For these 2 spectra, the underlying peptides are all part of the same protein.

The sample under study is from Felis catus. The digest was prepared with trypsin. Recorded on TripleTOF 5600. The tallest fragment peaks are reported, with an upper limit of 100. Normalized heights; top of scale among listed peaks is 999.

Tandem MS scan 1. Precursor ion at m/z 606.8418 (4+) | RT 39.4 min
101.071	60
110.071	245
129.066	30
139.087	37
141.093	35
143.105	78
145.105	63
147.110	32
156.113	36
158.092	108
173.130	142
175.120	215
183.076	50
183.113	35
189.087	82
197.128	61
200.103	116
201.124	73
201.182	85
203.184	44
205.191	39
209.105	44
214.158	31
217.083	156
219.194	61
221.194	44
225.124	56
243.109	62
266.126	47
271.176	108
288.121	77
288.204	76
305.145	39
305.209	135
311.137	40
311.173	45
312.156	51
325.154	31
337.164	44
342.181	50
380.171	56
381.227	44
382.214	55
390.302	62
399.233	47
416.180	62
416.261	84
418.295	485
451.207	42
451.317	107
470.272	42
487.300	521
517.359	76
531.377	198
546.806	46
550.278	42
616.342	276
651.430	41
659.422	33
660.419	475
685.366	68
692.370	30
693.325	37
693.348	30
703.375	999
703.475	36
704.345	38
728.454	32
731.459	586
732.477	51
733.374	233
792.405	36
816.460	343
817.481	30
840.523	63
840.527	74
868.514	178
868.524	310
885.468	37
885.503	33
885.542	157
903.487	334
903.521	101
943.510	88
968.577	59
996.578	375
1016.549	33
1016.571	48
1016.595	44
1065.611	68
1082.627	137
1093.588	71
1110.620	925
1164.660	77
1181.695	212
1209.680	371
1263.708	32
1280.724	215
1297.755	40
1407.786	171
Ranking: {"[iTRAQ8plex]-ILEAHQNVAQLSLSEAQLR": "99%"}
Assignments:
175.120	y1
288.204	y2
416.261	y3
487.300	y4
616.342	y5
703.375	y6
816.460	y7
903.487	y8
1016.571	y9
418.295	b1
531.377	b2
660.419	b3
731.459	b4
868.524	b5
996.578	b6
1110.620	b7
1209.680	b8
1280.724	b9
158.092	y1-NH3
271.176	y2-NH3
399.233	y3-NH3
470.272	y4-NH3
685.366	y6-H2O
885.468	y8-H2O
1093.588	b7-NH3
546.806	b7-H2O²⁺
1263.708	b9-NH3
390.302	a1
840.523	a5
968.577	a6
1082.627	a7
1181.695	a8
173.130	int(LS-CO)
183.113	int(LS-H2O)
189.087	int(SE-CO)
200.103	int(AQ)
201.124	int(LS)
209.105	int(AH)
217.083	int(SE)
243.109	int(QN)
266.126	int(HQ)
288.121	int(SEA)
337.164	int(AHQ)
416.180	int(SEAQ)
451.207	int(AHQN)
101.071	Imm-Q
110.071	Imm-H

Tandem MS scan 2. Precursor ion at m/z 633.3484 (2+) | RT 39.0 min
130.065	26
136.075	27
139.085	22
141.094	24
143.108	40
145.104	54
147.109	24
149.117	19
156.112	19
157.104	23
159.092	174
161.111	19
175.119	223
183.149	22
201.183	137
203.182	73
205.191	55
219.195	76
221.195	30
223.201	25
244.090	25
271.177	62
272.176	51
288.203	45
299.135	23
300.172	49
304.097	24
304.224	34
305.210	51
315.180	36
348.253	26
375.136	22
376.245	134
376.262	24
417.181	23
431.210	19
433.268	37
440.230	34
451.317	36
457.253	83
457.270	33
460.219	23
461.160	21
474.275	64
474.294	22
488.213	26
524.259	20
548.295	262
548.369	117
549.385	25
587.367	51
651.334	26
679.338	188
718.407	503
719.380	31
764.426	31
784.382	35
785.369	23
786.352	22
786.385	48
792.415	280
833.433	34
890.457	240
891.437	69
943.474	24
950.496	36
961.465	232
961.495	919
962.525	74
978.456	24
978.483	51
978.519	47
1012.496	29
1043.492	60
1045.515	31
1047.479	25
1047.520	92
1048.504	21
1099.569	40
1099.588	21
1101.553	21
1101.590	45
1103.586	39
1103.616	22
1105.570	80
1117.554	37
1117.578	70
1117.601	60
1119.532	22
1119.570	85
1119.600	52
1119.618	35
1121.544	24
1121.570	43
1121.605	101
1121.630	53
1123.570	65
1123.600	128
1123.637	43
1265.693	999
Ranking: {"[iTRAQ8plex]-AGDMLWLR": "99%"}
Assignments:
175.119	y1
288.203	y2
474.275	y3
587.367	y4
718.407	y5
833.433	y6
890.457	y7
376.245	b1
433.268	b2
548.295	b3
679.338	b4
792.415	b5
271.177	y2-NH3
457.253	y3-NH3
348.253	a1
764.426	a5
1265.693	precursor
304.097	int(GDM)
417.181	int(GDML)
431.210	int(MLW)
159.092	Imm-W
305.210	cleaved tag

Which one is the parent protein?
PH domain-containing protein (FERMT3, A0ABI8AMF2).

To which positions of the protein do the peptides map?
AGDMLWLR (243-250), ILEAHQNVAQLSLSEAQLR (524-542).

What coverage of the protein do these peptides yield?
The protein has 667 residues and they cover 27 of them (4%).